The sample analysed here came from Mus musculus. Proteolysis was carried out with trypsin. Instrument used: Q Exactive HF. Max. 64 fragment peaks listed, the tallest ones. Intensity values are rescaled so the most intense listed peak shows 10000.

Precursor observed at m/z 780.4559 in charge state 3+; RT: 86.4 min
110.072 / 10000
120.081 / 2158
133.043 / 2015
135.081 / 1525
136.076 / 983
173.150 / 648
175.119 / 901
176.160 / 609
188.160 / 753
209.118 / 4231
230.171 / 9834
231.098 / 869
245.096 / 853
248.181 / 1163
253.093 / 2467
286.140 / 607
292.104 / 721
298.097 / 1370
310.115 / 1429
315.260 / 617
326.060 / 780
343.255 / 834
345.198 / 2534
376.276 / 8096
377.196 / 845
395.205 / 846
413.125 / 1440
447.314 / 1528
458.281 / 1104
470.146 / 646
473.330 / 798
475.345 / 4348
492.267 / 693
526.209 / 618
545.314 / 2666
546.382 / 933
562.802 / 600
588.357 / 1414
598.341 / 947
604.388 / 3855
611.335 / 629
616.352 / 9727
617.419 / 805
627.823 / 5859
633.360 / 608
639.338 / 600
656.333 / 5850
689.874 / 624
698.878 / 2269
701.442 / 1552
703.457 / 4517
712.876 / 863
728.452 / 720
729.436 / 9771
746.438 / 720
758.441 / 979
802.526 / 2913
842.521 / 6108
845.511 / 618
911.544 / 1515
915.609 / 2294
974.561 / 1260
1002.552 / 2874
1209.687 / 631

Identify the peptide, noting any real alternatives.
[TMT6plex]-DLSAILC[Carbamidomethyl]HDGILVVEVK[TMT6plex]
Est. probability: 99%
Other candidates: n/a

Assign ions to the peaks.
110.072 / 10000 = imm H
120.081 / 2158 = n/a
133.043 / 2015 = imm C(cam)
135.081 / 1525 = n/a
136.076 / 983 = n/a
173.150 / 648 = n/a
175.119 / 901 = n/a
176.160 / 609 = n/a
188.160 / 753 = n/a
209.118 / 4231 = n/a
230.171 / 9834 = whole tag
231.098 / 869 = n/a
245.096 / 853 = n/a
248.181 / 1163 = n/a
253.093 / 2467 = HD internal
286.140 / 607 = DGI internal
292.104 / 721 = n/a
298.097 / 1370 = C[Carbamidomethyl]H internal
310.115 / 1429 = HDG internal
315.260 / 617 = n/a
326.060 / 780 = n/a
343.255 / 834 = n/a
345.198 / 2534 = b1
376.276 / 8096 = y1
377.196 / 845 = n/a
395.205 / 846 = n/a
413.125 / 1440 = C[Carbamidomethyl]HD internal
447.314 / 1528 = n/a
458.281 / 1104 = b2
470.146 / 646 = C[Carbamidomethyl]HDG internal
473.330 / 798 = n/a
475.345 / 4348 = y2
492.267 / 693 = n/a
526.209 / 618 = LC[Carbamidomethyl]HD internal
545.314 / 2666 = b3
546.382 / 933 = n/a
562.802 / 600 = n/a
588.357 / 1414 = a4
598.341 / 947 = b4-H2O
604.388 / 3855 = y3
611.335 / 629 = n/a
616.352 / 9727 = b4
617.419 / 805 = n/a
627.823 / 5859 = b9++
633.360 / 608 = n/a
639.338 / 600 = n/a
656.333 / 5850 = b10++
689.874 / 624 = n/a
698.878 / 2269 = n/a
701.442 / 1552 = a5
703.457 / 4517 = y4
712.876 / 863 = b11++
728.452 / 720 = n/a
729.436 / 9771 = b5
746.438 / 720 = n/a
758.441 / 979 = n/a
802.526 / 2913 = y5
842.521 / 6108 = b6
845.511 / 618 = n/a
911.544 / 1515 = n/a
915.609 / 2294 = y6
974.561 / 1260 = a7
1002.552 / 2874 = b7
1209.687 / 631 = n/a

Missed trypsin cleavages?
The peptide contains none.

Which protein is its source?
Heat shock protein beta-3 (Hspb3, Q9QZ57), residues 132 to 148.

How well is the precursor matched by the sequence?
Since the calculated m/z is 780.4518, the error works out to +5.2 ppm.